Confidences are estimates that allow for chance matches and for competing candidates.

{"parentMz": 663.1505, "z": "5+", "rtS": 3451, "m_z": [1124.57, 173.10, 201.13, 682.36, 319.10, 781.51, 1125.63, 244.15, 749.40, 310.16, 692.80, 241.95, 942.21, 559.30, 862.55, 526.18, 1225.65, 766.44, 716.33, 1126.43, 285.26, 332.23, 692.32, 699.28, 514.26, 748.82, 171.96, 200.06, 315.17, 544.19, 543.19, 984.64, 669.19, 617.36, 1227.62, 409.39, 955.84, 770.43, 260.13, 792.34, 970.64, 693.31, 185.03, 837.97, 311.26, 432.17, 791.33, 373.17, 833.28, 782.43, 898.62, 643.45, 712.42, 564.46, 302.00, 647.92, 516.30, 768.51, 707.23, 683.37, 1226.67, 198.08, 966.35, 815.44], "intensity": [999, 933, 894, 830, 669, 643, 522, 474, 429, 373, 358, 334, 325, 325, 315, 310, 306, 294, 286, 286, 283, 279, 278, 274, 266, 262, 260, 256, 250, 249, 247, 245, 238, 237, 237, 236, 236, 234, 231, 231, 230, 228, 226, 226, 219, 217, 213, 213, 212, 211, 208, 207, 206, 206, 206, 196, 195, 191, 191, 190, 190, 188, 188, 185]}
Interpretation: NGFIQSLKDDPSQSANLLAEAKKLNDAQAPK [90%]
Formula: C143H235N41O49
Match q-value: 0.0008
What each peak is:
  171.96 b_2
  244.15 y_2
  302.00 b_3-NH3
  315.17 y_3
  319.10 b_3
  432.17 b_4
  514.26 y_5
  543.19 b_5-NH3
  692.32 y_13^2
  862.55 y_16^2
  984.64 y_9

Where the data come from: The material is from Homo sapiens. Experimental condition: strain: U2OS; material: cell lysate immunoprecipitate; treatment: neocarzinostatin; time: 2 h; antibody: S2P-RNAPII; extract: immunoprecipitation, on-bead digestion. Protease: trypsin. Data were collected with HCD fragmentation on Orbitrap Fusion Lumos. The fragment scans are low resolution (about ±0.5 m/z).